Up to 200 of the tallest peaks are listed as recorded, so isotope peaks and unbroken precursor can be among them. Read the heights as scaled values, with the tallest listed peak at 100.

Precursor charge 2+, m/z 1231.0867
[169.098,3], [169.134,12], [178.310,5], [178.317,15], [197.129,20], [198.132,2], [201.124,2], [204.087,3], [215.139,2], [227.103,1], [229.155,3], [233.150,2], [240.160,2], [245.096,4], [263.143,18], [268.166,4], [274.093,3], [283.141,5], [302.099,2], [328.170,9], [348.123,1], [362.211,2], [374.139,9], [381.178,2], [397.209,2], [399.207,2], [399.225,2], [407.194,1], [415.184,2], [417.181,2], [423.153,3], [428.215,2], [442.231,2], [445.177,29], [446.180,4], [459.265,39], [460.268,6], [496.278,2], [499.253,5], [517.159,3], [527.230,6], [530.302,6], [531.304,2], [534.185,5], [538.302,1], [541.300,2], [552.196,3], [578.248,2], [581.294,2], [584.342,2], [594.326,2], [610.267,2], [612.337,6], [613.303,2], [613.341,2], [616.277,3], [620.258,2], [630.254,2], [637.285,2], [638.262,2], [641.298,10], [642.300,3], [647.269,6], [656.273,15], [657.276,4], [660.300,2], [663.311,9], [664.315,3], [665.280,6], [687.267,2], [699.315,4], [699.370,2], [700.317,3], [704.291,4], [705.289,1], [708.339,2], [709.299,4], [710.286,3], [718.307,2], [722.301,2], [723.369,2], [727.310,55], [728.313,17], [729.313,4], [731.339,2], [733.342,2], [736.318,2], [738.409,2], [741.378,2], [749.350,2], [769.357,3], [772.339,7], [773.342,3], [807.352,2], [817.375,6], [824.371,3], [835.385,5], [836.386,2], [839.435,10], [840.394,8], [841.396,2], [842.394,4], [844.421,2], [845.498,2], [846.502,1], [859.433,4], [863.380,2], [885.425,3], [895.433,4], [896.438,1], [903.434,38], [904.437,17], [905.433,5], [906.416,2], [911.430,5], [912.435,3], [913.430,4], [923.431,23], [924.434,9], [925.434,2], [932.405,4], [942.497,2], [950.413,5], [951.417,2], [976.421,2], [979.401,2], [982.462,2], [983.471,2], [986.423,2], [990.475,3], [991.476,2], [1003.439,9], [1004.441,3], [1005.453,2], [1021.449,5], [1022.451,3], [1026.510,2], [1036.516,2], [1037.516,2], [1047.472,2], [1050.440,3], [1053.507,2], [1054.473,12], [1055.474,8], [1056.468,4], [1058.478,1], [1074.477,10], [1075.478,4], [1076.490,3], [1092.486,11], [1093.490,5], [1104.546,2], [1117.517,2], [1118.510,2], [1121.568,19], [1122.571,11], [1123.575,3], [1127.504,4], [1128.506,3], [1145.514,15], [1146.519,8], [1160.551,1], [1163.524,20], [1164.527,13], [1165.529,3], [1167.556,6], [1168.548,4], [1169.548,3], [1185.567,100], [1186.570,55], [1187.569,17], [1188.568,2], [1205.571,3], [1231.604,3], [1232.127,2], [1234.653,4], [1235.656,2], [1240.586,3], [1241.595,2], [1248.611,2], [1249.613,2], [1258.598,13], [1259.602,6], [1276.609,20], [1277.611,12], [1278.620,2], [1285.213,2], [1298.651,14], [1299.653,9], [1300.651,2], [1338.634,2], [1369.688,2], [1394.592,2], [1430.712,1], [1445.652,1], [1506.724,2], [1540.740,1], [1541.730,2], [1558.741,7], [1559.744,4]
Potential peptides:
  SYGDEIGLDAAALPGQPM[Oxidation]EAPVML: 99%
Modifications: oxidation on M18
Calculated monoisotopic mass: 2460.1553 Da
Bond coverage: 15 of 23
Protein match: Amino acid transporter heavy chain SLC3A2 (SLC3A2, P08195)
Neutral mass: 2460.159 Da
Fragment assignments: y2 263.143, y3 362.211, y4 459.265, y5 530.302, y8 903.434, y11 1185.567, y12 1298.651, y13 1369.688, b4 423.153, b5 552.196, b6 665.280, b7 722.301, b8 835.385, b9 950.413, b10 1021.449, b11 1092.486, b12 1163.524, b13 1276.609, b16 1558.741, y8-CH4SO 839.435, y8-H2O 885.425, y11-CH4SO 1121.568, y11-H2O 1167.556, y12-CH4SO 1234.653, b5-H2O 534.185, b6-H2O 647.269, b7-H2O 704.291, b8-H2O 817.375, b9-H2O 932.405, b10-H2O 1003.439, b11-H2O 1074.477, b12-H2O 1145.514, b13-H2O 1258.598, b16-H2O 1540.740, a6 637.285, a13 1248.611, internal AP 169.098, internal PV-CO 169.134, internal PV 197.129, internal PM[Oxidation] 245.096, internal LPG 268.166, internal PGQ 283.141, internal GDE 302.099, internal PVM 328.170, internal M[Oxidation]EA 348.123, internal PM[Oxidation]E 374.139, internal EAPV 397.209, internal APVM 399.207, internal IGLD 399.225, internal GDEI 415.184, internal PM[Oxidation]EA 445.177, internal PGQPM[Oxidation] 527.230, internal PM[Oxidation]EAPV 641.298, internal PGQPM[Oxidation]E 656.273, internal PV M+1 198.132, internal PM[Oxidation]EA M+1 446.180, y4 M+1 460.268, y5 M+1 531.304, internal PM[Oxidation]EAPV M+1 642.300, internal PGQPM[Oxidation]E M+1 657.276, b7-H2O M+1 705.289, b8 M+1 836.386, y8 M+1 904.437, y8 M+2 905.433, b9 M+1 951.417, b10-H2O M+1 1004.441, b10-H2O M+2 1005.453, b10 M+1 1022.451, b11-H2O M+1 1075.478, b11-H2O M+2 1076.490, b11 M+1 1093.490, y11-CH4SO M+1 1122.571, y11-CH4SO M+2 1123.575, b12-H2O M+1 1146.519, b12 M+1 1164.527, b12 M+2 1165.529, y11 M+1 1186.570, y11 M+2 1187.569, y11 M+3 1188.568, y12-CH4SO M+1 1235.656, a13 M+1 1249.613, b13-H2O M+1 1259.602, b13 M+1 1277.611, b13 M+2 1278.620, y12 M+1 1299.653, y12 M+2 1300.651, b16-H2O M+1 1541.730, b16 M+1 1559.744

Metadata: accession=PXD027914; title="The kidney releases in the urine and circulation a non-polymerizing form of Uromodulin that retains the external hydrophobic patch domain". The sample analysed here came from Homo sapiens. Sample details: method: Orbitrap Fusion Lumos, chymotrypsin digest, EThcD. Cleavage enzyme: chymotrypsin. Fragmentation type: HCD.